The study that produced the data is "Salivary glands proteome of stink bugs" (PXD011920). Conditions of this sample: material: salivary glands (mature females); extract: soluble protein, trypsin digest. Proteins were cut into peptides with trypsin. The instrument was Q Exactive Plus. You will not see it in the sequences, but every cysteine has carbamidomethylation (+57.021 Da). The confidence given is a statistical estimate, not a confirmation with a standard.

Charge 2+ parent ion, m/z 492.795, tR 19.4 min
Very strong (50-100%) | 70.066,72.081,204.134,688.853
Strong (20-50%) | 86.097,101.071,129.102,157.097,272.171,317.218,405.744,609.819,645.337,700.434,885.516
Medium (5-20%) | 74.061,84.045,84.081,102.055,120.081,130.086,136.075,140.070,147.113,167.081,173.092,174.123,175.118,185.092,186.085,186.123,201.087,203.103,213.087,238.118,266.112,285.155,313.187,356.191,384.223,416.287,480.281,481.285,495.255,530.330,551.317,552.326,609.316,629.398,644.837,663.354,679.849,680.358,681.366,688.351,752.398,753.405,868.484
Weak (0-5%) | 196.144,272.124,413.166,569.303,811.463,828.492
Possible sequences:
* VGQAVNVIGK: 99%
Formula: C43H77N13O13; Share of listed intensity explained: 44%; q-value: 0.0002; Measured neutral mass: 983.575 Da; Residues whose order the peaks leave open: none
Ion assignments: 147.113 y1, 204.134 y2, 317.218 y3, 416.287 y4, 530.330 y5, 629.398 y6, 700.434 y7, 828.492 y8, 885.516 y9, 157.097 b2, 285.155 b3, 356.191 b4, 569.303 b6, 130.086 y1-NH3, 186.123 y2-H2O, 811.463 y8-NH3, 868.484 y9-NH3, 129.102 a2, 313.187 int VNV, 384.223 int AVNV, 72.081 V immonium, 84.045 Q-NH3 immonium, 84.081 K-NH3 immonium, 86.097 L/I immonium, 101.071 Q immonium